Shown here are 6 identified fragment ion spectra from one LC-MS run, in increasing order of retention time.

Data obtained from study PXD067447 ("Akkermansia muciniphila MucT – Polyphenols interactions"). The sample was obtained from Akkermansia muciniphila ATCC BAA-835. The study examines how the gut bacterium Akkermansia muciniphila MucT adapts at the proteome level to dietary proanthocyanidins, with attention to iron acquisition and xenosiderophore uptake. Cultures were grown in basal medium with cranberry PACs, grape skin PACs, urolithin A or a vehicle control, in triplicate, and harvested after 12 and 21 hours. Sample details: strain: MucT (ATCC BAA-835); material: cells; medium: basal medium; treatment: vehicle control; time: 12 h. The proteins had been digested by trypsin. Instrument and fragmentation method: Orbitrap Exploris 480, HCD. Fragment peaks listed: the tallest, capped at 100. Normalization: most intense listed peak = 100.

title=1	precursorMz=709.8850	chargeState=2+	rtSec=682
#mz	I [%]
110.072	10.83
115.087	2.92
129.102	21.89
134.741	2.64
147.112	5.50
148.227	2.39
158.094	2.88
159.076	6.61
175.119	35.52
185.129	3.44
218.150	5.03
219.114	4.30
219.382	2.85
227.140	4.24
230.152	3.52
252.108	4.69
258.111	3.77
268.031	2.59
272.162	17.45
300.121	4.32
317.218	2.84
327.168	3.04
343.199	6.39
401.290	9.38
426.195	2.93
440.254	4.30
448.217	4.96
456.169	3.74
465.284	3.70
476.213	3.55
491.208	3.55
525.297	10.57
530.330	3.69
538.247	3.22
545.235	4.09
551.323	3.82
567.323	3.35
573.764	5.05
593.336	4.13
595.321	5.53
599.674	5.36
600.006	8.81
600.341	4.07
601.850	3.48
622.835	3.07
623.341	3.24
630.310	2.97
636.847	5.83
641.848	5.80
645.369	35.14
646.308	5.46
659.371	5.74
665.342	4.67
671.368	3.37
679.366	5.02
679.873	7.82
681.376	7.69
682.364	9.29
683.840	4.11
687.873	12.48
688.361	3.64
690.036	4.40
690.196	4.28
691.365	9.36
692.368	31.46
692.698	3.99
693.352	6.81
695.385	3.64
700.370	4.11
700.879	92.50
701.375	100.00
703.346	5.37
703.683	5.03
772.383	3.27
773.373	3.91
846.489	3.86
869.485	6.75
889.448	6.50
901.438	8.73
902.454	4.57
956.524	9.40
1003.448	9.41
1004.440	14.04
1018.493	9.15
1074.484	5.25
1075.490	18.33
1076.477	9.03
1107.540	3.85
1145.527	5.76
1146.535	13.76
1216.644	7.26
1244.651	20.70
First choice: ESTKSAREELLR
Certainty: 99%
Lower-ranked matches: none close
Backbone bonds with an ion: 7 of 11
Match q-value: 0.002
Protein match: Chromosome partition protein Smc (Amuc_0706, B2UQ08)
Annotation: precursor-17(2+) at 701.38 | precursor-18(2+) at 700.88 | y1 at 175.12 | y11(2+) at 645.37 | b11 at 1244.65 | y8-17 at 956.52 | y3 at 401.29 | b9 at 1018.49 | y7-17 at 869.49 | int(SA) at 159.08 | b8 at 889.45 | y11-17(2+) at 636.85 | y5 at 659.37 | b3-18 at 300.12 | y10-17(2+) at 593.34 | y9(2+) at 551.32 | y4 at 530.33 | int(TK) at 230.15 | y10(2+) at 601.85 | b11(2+) M+1 at 623.34 | b11(2+) at 622.84 | y1-17 at 158.09

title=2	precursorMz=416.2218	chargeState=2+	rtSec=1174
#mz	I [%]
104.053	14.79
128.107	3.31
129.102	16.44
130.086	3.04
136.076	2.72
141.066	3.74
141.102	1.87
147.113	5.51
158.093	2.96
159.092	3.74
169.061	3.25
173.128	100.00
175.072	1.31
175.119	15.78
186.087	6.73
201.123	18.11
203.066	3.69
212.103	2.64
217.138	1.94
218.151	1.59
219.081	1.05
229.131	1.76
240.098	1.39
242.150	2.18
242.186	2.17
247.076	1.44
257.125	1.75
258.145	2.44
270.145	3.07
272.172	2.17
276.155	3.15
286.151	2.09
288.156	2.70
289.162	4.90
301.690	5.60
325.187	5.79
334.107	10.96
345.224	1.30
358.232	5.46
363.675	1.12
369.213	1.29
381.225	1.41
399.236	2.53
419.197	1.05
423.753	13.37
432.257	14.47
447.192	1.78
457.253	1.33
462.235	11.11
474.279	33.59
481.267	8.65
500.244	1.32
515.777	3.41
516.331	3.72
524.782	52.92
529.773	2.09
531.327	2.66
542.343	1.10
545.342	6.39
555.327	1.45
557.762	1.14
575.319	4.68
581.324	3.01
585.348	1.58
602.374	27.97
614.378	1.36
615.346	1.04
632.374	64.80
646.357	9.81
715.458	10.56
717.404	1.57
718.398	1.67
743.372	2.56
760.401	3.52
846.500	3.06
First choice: ANALWEK
Certainty: 90%
Lower-ranked matches: none close
Backbone bonds with an ion: 6 of 6
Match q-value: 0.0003
Protein match: Glycosyl hydrolase family 98 putative carbohydrate-binding module domain-containing protein (Amuc_0026, B2UL84)
Annotation: y1-18 at 129.10 | y3 at 462.24 | y5 at 646.36 | b2 at 186.09 | y1 at 147.11 | y4 at 575.32 | imm. W at 159.09 | y6 at 760.40 | b2-17 at 169.06 | y2 at 276.16 | y1-17 at 130.09 | a2 at 158.09 | y6-17 at 743.37 | y2-18 at 258.15 | a3 at 229.13 | b3 at 257.13 | b3-17 at 240.10
Looks chimeric with: SLSDMLKGKGGR, 3+, precursor 416.90. Ions: y1 at 175.12 | b2 at 201.12 | b3 at 288.16 | y3 at 289.16 | y5 at 474.28 | y6 at 602.37 | y7 at 715.46 | y8 at 846.50

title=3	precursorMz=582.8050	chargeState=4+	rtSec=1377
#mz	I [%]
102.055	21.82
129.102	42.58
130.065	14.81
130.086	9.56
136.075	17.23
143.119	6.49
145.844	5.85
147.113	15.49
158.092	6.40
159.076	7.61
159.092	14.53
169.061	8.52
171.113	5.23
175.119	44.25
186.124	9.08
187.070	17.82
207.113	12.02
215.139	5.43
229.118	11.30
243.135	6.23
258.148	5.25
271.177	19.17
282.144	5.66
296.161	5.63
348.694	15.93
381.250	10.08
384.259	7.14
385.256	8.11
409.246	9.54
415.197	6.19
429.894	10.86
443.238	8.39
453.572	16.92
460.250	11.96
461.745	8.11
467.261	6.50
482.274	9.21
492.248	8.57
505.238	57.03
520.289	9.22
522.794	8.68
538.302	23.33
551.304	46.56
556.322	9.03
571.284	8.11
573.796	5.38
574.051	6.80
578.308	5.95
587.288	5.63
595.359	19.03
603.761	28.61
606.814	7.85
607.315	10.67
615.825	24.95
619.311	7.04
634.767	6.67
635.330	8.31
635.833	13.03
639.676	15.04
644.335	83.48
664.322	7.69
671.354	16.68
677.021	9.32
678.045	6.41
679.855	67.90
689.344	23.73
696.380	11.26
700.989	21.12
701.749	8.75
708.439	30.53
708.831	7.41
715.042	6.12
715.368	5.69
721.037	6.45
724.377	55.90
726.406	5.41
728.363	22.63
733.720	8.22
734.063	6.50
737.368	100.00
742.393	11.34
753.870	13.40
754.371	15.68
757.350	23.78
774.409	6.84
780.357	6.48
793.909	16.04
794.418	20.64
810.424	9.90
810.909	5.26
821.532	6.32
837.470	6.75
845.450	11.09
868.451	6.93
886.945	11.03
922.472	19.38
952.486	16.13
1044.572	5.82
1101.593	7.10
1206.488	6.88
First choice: EGLGKAWLDAGEGGKARENLEK
Certainty: 99%
Lower-ranked matches: none close
Backbone bonds with an ion: 13 of 21
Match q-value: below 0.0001
Protein match: Tetratricopeptide TPR_2 repeat protein (Amuc_1716, B2UMH8)
Annotation: y14(2+) at 737.37 | y12(2+) at 644.34 | y13(2+) at 679.86 | b7-18 at 724.38 | y10(2+) at 551.30 | y1-18 at 129.10 | y11(2+) at 615.83 | b6-18 at 538.30 | y14-18(2+) at 728.36 | a1 at 102.06 | y15(2+) M+1 at 794.42 | y17(2+) at 922.47 | b2 at 187.07 | y13(3+) at 453.57 | b9-18 at 952.49 | y15(2+) at 793.91 | y1 at 147.11 | imm. W at 159.09 | b7 at 742.39 | int(LD) at 229.12 | y16(2+) at 886.95 | y12(3+) at 429.89 | y11-17(2+) at 607.32 | y1-17 at 130.09 | y19(3+) at 677.02 | int(GK) at 186.12 | y9(2+) at 522.79 | b2-18 at 169.06 | int(GKAW) at 443.24 | y12-18(2+) at 635.33 | y21(3+) at 733.72 | y11-18(2+) at 606.81 | a2 at 159.08 | y10 at 1101.59 | b8-18 at 837.47 | b5-18 at 467.26 | int(GL-28) at 143.12 | b5(2+) at 243.14 | int(WLD) at 415.20 | precursor-18(4+) at 578.31 | y9 at 1044.57 | b3-18 at 282.14 | y2-18 at 258.15 | int(GL) at 171.11

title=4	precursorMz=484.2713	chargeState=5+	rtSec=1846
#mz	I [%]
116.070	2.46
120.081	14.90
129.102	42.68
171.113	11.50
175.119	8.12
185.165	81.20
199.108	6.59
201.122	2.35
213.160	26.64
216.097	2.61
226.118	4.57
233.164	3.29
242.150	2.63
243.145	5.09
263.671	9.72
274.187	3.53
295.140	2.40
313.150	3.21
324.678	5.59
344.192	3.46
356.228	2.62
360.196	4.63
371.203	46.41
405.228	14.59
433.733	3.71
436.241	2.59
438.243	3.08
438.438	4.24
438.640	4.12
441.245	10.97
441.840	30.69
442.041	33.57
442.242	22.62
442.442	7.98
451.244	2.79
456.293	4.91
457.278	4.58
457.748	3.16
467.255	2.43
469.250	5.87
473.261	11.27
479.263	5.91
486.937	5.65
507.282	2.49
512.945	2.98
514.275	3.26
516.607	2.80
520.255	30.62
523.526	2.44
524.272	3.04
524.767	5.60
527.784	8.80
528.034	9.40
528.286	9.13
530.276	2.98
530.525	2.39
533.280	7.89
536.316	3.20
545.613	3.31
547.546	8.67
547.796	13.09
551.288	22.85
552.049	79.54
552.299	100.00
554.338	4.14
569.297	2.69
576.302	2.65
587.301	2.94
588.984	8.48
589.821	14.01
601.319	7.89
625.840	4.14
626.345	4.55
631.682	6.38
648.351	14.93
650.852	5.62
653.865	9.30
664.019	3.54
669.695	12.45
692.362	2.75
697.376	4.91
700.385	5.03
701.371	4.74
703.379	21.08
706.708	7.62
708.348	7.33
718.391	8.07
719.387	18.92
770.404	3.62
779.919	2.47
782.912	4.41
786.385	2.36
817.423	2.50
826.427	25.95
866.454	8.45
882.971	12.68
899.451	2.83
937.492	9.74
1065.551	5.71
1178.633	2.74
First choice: LVPTNKISEEKLQAFAKDMVR
Certainty: 99%
Lower-ranked matches: none close
Backbone bonds with an ion: 19 of 20
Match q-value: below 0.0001
Protein match: Putative substrate-binding protein of aliphatic sulfonate ABC transporter (Amuc_1297, B2URN6)
Annotation: a2 at 185.17 | y19(5+) M+1 at 442.04 | y19(5+) at 441.84 | y4 at 520.26 | b2 at 213.16 | y14(2+) at 826.43 | y14(3+) at 551.29 | y19(5+) M+2 at 442.24 | y18(3+) at 703.38 | y6 at 719.39 | y5 at 648.35 | imm. F at 120.08 | y3 at 405.23 | y10(2+) at 589.82 | b10-17(2+) at 547.80 | y15(2+) at 882.97 | y17(3+) at 669.70 | int(PT-28) at 171.11 | int(PTNK) at 441.25 | y8 at 937.49 | y11(2+) at 653.87 | y15(3+) at 588.98 | y7 at 866.45 | y1 at 175.12 | y12(2+) at 718.39 | y19(5+) M+3 at 442.44 | y9(2+) at 533.28 | int(PT) at 199.11 | y16(3+) at 631.68 | y12(3+) at 479.26 | y8(2+) at 469.25 | y9 at 1065.55 | y9-17(2+) at 524.77 | y5(2+) at 324.68 | int(NK) at 243.15 | y6-18 at 701.37 | y6(2+) at 360.20 | int(TNKI) at 457.28 | y13(2+) at 782.91 | y7(2+) at 433.73 | y2 at 274.19 | int(TNK) at 344.19 | int(PTN) at 313.15 | y9-18(2+) at 524.27 | y10 at 1178.63 | int(LQ) at 242.15 | int(NKI) at 356.23 | int(TN) at 216.10 | y14-18(2+) at 817.42 | int(PTN-18) at 295.14 | int(IS) at 201.12

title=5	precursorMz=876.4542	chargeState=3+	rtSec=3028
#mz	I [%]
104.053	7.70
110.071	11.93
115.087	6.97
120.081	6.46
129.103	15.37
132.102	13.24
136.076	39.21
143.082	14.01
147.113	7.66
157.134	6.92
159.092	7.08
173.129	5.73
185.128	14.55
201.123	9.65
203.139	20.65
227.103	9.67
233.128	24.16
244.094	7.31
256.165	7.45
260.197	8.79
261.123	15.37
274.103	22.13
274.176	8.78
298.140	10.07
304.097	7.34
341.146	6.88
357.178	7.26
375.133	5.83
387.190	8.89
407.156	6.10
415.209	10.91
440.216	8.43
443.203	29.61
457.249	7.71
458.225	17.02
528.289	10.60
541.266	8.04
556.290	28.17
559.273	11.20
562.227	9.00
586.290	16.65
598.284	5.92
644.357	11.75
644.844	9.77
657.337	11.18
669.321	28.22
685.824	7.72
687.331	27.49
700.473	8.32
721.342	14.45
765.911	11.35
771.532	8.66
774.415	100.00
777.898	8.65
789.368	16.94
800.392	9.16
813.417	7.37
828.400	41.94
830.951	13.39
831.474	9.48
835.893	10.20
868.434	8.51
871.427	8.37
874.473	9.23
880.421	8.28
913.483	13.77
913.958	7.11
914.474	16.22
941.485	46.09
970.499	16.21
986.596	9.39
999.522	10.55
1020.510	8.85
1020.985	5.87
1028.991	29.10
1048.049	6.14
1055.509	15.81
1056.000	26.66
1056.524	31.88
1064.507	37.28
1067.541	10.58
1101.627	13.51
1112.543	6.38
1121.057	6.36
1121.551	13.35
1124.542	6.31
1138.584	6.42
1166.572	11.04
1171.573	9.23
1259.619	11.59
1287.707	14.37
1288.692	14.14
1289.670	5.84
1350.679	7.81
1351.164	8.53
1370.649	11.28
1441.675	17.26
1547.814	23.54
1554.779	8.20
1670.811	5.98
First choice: TGDLATGAPGEIRVNTAEMGDAIIAAL
Certainty: 90%
Lower-ranked matches: none close
Backbone bonds with an ion: 12 of 26
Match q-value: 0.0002
Protein match: 3-isopropylmalate dehydrogenase (leuB, B2UQ84)
Annotation: b22(2+) at 1064.51 | b21(2+) at 1028.99 | b8-18 at 669.32 | b8 at 687.33 | b22-17(2+) at 1056.00 | b3 at 274.10 | y2 at 203.14 | b5 at 458.23 | b22-18(2+) at 1055.51 | y2-18 at 185.13 | y18-18(2+) at 913.48 | b23(2+) M+1 at 1121.55 | y1 at 132.10 | b6 at 559.27 | y9 at 874.47 | b4 at 387.19 | y3 at 274.18 | b18-18(2+) at 868.43 | b5-18 at 440.22 | b6-18 at 541.27 | imm. M at 104.05 | y3-18 at 256.17 | int(MGD) at 304.10 | int(GDA) at 244.09 | int(GDLA) at 357.18 | b23-17(2+) at 1112.54 | b23(2+) at 1121.06 | b7-18 at 598.28 | int(MGDA) at 375.13
Looks chimeric with: AYAHITGGGLPENLERFLGDYGADLSIPYWDNTAAQKILK, 5+, precursor 876.46. Ions: y1 at 147.11 | y2 at 260.20 | b4 at 443.20 | b5 at 556.29 | b6 at 657.34 | y6 at 700.47 | b9 at 828.40 | b10 at 941.49 | y9 at 986.60 | y10 at 1101.63 | y11 at 1287.71

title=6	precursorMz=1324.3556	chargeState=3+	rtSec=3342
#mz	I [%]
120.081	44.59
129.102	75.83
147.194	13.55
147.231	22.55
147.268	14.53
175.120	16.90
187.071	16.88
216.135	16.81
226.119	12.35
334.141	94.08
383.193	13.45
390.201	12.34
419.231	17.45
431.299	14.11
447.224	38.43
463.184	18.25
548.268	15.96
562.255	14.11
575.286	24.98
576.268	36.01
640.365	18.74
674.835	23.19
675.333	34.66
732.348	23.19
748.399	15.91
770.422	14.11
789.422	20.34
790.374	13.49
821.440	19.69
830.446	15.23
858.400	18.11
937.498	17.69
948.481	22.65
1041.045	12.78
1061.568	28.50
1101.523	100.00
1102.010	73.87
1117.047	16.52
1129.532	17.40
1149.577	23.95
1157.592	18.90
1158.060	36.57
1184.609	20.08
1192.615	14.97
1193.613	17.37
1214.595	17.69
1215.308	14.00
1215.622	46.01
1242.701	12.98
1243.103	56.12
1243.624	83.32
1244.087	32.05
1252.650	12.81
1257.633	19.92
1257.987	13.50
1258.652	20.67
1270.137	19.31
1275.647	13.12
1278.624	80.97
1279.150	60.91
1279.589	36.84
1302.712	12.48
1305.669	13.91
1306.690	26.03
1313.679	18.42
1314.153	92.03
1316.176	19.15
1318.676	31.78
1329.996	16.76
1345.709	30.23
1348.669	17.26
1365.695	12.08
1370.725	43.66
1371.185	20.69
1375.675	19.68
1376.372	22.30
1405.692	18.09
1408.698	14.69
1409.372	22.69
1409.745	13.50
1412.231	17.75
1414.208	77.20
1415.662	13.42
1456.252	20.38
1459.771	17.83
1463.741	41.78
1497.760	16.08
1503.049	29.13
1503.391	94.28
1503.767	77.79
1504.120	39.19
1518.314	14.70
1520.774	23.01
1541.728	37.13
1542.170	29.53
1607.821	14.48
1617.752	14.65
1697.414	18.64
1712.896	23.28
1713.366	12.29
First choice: ISKPVDSSKEVAQVATVSANWDAEIGNIIAEAMDKVGK
Certainty: 90%
Lower-ranked matches: none close
Backbone bonds with an ion: 10 of 37
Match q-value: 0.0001
Protein match: Chaperonin GroEL (groEL, B2UKV8)
Annotation: y24-17(2+) at 1243.62 | b29-17(2+) at 1503.77 | y1-18 at 129.10 | y24-18(2+) at 1243.10 | precursor-17(3+) at 1318.68 | y13 at 1345.71 | y10 at 1061.57 | y9 at 948.48 | y16-17(2+) at 821.44 | b6 at 640.37 | b25(2+) at 1313.68 | y7 at 748.40 | b23(2+) at 1192.62 | y4 at 431.30 | b15(2+) at 770.42 | b33(2+) at 1713.37 | y26(2+) at 1365.70